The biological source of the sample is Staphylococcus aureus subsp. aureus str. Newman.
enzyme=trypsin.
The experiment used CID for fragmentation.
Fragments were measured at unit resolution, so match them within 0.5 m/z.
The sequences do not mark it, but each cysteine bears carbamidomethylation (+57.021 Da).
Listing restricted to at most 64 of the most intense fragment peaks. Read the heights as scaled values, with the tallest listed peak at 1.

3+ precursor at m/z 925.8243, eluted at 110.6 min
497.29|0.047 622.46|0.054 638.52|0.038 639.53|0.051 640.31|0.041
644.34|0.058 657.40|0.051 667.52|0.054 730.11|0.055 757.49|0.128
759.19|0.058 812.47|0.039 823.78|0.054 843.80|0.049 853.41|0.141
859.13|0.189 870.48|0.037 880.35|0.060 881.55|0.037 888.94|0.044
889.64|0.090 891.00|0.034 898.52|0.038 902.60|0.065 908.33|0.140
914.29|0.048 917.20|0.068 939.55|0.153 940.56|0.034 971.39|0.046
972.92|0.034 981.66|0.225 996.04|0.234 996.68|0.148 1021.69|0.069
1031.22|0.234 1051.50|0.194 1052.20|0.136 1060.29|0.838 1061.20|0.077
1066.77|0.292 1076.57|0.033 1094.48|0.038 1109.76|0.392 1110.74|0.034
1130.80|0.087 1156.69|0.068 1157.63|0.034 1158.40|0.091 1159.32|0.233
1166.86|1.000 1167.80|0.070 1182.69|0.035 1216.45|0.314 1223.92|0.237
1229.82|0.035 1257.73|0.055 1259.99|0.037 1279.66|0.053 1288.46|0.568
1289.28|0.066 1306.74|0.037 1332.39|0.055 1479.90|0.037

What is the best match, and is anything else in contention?
SLGSVNVQLTMEALGGGGHLTNAATQLK(+8.01)
Conf.: near certain, 99%

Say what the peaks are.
[(497.29, "y(4)+"), (622.46, "y(6)-NH3+"), (657.40, "b(7)+"), (757.49, "a(8)+"), (759.19, "y(16)++"), (859.13, "y(26)+++"), (888.94, "y(18)++"), (898.52, "b(9)+"), (939.55, "y(19)++"), (981.66, "b(10)-H2O+"), (996.04, "y(20)++"), (1051.50, "y(21)-NH3++ or y(21)-H2O++"), (1060.29, "y(21)++"), (1109.76, "y(22)++"), (1166.86, "y(23)++"), (1216.45, "y(24)++"), (1257.73, "y(13)-H2O+"), (1288.46, "y(26)++")]

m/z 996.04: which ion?
Ion y(20)++ is the peak at m/z 996.04: the last 20 residues (LTMEALGGGGHLTNAATQLK), charge 2+.